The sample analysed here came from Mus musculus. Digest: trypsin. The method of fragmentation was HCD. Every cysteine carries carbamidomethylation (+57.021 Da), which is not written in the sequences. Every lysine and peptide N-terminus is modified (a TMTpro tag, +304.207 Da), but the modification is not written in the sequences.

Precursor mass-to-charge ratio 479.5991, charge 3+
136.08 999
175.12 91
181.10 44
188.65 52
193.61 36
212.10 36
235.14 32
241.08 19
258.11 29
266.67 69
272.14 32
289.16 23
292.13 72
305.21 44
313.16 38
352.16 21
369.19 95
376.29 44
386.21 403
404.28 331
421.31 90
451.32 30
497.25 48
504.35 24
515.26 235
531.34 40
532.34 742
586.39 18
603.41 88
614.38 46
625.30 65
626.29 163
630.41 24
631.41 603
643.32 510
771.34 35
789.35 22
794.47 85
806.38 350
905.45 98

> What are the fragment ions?
136.08 → imm Y
532.34 → b2
631.41 → b3
643.32 → y5
386.21 → y3
806.38 → y6
404.28 → b1
515.26 → y4
626.29 → y5-NH3
905.45 → y7
369.19 → y3-NH3
175.12 → y1
603.41 → a3
794.47 → b4
292.13 → internal YQ
625.30 → y5-H2O
497.25 → y4-H2O
614.38 → b3-NH3
305.21 → intact tag
376.29 → a1
313.16 → y5-H2O²⁺
212.10 → internal PN
193.61 → y3²⁺
272.14 → y2-NH3
258.11 → internal QE
504.35 → a2
289.16 → y2
789.35 → y6-NH3

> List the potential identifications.
VQVYQEPNR
Posterior probability: 99%

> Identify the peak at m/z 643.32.
That peak, m/z 643.32, is y5: the last 5 residues (QEPNR), charge 1+.